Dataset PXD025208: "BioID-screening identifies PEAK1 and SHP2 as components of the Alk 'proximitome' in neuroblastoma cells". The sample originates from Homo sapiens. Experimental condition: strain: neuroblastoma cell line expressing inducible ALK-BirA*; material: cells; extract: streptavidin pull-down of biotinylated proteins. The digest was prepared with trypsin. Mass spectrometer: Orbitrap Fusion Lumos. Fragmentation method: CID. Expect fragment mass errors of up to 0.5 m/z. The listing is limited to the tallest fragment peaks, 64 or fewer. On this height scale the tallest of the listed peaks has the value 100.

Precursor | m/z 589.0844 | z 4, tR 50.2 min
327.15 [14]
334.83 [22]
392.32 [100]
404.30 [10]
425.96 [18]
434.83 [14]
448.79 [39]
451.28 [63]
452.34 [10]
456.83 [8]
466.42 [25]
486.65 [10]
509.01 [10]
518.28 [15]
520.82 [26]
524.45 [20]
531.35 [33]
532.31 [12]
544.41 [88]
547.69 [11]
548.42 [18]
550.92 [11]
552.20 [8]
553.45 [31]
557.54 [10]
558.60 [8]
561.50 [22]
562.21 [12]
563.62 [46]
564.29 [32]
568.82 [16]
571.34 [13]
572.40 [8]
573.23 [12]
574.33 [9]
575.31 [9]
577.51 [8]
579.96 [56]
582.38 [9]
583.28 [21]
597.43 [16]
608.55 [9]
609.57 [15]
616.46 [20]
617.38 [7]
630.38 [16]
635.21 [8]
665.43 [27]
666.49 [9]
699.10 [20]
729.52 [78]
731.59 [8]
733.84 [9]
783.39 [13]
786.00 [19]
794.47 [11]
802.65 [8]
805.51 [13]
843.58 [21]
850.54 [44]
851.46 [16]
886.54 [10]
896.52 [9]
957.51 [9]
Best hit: (tmtpro)-LIHDLPEHHYETLK(tmtpro) [0.99]
Modified residues: a TMTpro tag on the N-terminus and a TMTpro tag on K14
Calculated monoisotopic mass: 2352.3087 Da
Cleavages seen: 11 of 13
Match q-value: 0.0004
From protein: Rho GTPase-activating protein 21 (ARHGAP21, Q5T5U3)
Taxon: Homo sapiens
Ions assigned:
| m/z | ion |
|---|---|
| 334.83 | b3^2 |
| 392.32 | b4^2 |
| 448.79 | b5^2 |
| 451.28 | y1 |
| 452.34 | y1 isotope |
| 531.35 | b2 |
| 532.31 | b2 isotope |
| 563.62 | b11^3 |
| 564.29 | y2 |
| 616.46 | y7^2 |
| 630.38 | b8^2 |
| 635.21 | b13^3 |
| 665.43 | y3 |
| 666.49 | y3 isotope |
| 699.10 | b9^2 |
| 729.52 | y9^2 |
| 783.39 | b4 |
| 786.00 | y10^2 |
| 794.47 | y4 |
| 843.58 | y11^2 |
| 896.52 | b5 |
| 957.51 | y5 |